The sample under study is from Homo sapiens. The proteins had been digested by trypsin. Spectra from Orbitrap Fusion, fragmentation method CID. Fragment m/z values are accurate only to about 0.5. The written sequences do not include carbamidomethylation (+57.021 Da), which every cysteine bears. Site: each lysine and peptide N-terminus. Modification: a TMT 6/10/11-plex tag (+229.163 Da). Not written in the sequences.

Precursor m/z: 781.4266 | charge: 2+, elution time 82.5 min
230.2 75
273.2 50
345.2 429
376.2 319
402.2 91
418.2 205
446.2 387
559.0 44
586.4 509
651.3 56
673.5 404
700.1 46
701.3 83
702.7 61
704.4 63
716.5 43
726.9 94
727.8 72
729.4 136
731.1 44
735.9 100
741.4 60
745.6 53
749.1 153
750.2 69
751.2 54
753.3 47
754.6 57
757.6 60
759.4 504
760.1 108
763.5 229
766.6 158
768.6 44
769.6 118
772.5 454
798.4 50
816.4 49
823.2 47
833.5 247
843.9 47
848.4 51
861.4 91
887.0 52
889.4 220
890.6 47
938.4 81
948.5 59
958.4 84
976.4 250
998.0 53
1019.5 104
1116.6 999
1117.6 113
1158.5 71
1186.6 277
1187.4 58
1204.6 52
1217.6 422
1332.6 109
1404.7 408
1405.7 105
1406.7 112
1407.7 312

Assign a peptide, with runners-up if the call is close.
DTPWCSPIK
Probability: 0.99
Also possible: none close

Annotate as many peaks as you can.
376.2 (y_1), 586.4 (y_3), 673.5 (y_4), 833.5 (y_5), 1019.5 (y_6), 1116.6 (y_7), 559.0 (y_7++), 1217.6 (y_8), 345.2 (b_1), 446.2 (b_2), 729.4 (b_4), 889.4 (b_5), 976.4 (b_6), 1186.6 (b_8), 816.4 (y_5-NH3), 958.4 (b_6-H2O), 418.2 (a_2), 861.4 (a_5), 948.5 (a_6), 1158.5 (a_8), 772.5 (precursor-H2O++), 1117.6 (y_7 M+1), 1187.4 (b_8 M+1)

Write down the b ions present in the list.
b1, b2, b4, b5, b6 and b8.

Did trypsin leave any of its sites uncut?
No.

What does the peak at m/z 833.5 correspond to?
m/z 833.5 represents y_5, namely the last 5 residues (CSPIK), charge 1+.

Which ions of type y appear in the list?
y1, y3, y4, y5, y6, y7 and y8.